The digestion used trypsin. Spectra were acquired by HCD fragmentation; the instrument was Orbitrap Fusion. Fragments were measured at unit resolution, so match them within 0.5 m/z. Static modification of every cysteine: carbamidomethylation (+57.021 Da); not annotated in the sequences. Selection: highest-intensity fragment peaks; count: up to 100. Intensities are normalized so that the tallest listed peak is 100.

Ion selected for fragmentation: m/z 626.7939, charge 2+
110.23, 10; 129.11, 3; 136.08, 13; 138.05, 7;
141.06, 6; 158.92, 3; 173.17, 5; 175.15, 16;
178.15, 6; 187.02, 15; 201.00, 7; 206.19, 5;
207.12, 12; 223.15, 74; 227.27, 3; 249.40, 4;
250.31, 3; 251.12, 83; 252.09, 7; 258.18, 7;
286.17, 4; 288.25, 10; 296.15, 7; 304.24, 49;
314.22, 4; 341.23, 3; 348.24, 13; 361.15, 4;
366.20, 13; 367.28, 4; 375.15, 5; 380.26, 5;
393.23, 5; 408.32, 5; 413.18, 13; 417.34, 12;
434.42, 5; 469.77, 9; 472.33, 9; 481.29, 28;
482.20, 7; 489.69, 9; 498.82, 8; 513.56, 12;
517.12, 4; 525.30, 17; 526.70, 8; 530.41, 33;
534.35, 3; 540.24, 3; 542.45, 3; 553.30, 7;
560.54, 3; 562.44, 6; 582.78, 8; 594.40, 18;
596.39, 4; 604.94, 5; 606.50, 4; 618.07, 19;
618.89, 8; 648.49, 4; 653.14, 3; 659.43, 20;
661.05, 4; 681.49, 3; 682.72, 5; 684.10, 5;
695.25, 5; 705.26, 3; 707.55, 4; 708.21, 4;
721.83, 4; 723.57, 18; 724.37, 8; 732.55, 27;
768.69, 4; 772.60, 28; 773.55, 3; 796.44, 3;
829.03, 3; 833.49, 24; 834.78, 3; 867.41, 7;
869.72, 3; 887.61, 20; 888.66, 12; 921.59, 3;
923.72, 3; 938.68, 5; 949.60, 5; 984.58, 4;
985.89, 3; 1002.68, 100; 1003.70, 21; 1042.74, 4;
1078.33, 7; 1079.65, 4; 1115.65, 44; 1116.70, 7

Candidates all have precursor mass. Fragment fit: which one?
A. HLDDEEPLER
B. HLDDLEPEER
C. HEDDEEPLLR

B fits best. Series b and y, matched ions: 12 for A, 15 for B and 6 for C.

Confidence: 99%
Peak annotations:
175.15 y1
304.24 y2
530.41 y4
659.43 y5
772.60 y6
887.61 y7
1002.68 y8
1115.65 y9
251.12 b2
366.20 b3
481.29 b4
594.40 b5
723.57 b6
949.60 b8
984.58 y8-H2O
348.24 b3-H2O
223.15 a2
618.07 precursor-H2O^2+
367.28 b3 isotope
482.20 b4 isotope
773.55 y6 isotope
888.66 y7 isotope
1003.70 y8 isotope
1116.70 y9 isotope